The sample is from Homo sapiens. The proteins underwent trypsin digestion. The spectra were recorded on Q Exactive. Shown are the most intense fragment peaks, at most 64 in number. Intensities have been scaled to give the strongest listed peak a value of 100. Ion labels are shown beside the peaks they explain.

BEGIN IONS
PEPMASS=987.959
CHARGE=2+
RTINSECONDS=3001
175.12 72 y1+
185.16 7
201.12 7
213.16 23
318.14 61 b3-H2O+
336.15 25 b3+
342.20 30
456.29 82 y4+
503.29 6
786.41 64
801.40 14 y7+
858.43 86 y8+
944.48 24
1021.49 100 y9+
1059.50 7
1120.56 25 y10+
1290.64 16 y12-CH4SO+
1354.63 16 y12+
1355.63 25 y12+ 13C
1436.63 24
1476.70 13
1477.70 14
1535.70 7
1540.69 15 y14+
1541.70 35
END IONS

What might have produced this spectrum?
1) TSFVDASM[Oxidation]VYGSEEPLAR, secure